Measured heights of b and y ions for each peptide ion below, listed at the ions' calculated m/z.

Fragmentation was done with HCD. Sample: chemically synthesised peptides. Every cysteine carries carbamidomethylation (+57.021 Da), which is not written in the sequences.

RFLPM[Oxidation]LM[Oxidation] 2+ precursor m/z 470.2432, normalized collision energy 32
166.053 (8301) (y_1)
257.660 (1700) (b_4++)
279.137 (3701) (y_2)
304.177 (1300) (b_2)
331.178 (700) (b_5++)
417.261 (10000) (b_3)
426.173 (400) (y_3)
514.314 (400) (b_4)
523.225 (1899) (y_4)
661.349 (5498) (b_5)
774.433 (1700) (b_6)

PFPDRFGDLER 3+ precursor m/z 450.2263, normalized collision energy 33
175.119 (1700) (y_1)
245.128 (600) (b_2)
417.246 (1500) (y_3)
446.735 (1801) (y_7++)
504.249 (400) (y_8++)
523.259 (200) (b_9++)
552.775 (10000) (y_9++)
589.294 (300) (y_5)
626.309 (2600) (y_10++)
736.362 (500) (y_6)

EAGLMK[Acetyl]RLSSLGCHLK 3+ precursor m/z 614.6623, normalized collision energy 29
147.113 (2300) (y_1)
201.087 (1500) (b_2)
258.108 (600) (b_3)
260.197 (1100) (y_2)
364.200 (400) (y_6++)
371.193 (400) (b_4)
397.256 (300) (y_3)
557.286 (300) (y_4)
585.824 (2200) (y_10++)
614.308 (3799) (y_5)
670.877 (6201) (y_11++)
727.392 (2300) (y_6)
736.397 (10000) (y_12++)
814.424 (3201) (y_7)
821.450 (5400) (y_14++)
848.437 (600) (b_15++)
856.969 (1100) (y_15++)
901.456 (2300) (y_8)

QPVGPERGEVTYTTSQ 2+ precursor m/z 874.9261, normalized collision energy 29
147.076 (6499) (y_1)
226.119 (800) (b_2)
234.108 (10000) (y_2)
325.187 (2800) (b_3)
335.156 (3701) (y_3)
436.204 (2900) (y_4)
575.796 (700) (b_11++)
599.267 (700) (y_5)
657.328 (500) (b_12++)
700.315 (700) (y_6)
707.852 (900) (b_13++)
758.376 (400) (b_14++)
762.370 (700) (y_14++)
799.383 (400) (y_7)
801.892 (1100) (b_15++)
821.426 (300) (b_8)
950.469 (900) (b_9)
1049.537 (1700) (b_10)
1141.548 (500) (y_10)
1150.585 (1801) (b_11)
1313.648 (2600) (b_12)
1367.644 (1400) (y_12)
1414.696 (2000) (b_13)
1424.665 (4099) (y_13)
1515.744 (1200) (b_14)
1523.734 (3201) (y_14)
1602.776 (500) (b_15)

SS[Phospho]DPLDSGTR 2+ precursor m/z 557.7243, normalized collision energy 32
175.119 (500) (y_1)
255.038 (200) (b_2)
276.167 (200) (y_2)
333.188 (700) (y_3)
373.196 (6802) (y_7++)
420.220 (4500) (y_4)
430.709 (100) (y_8++)
535.247 (6201) (y_5)
648.331 (3301) (y_6)
745.384 (10000) (y_7)
860.411 (500) (y_8)

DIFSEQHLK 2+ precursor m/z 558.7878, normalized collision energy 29
147.113 (1081) (y_1)
229.118 (4055) (b_2)
260.197 (1216) (y_2)
371.198 (405) (y_6++)
376.187 (540) (b_3)
397.256 (1081) (y_3)
444.732 (5405) (y_7++)
501.274 (405) (y_8++)
525.314 (676) (y_4)
654.357 (1621) (y_5)
741.389 (6621) (y_6)
857.379 (405) (b_7)
888.457 (10000) (y_7)
970.463 (405) (b_8)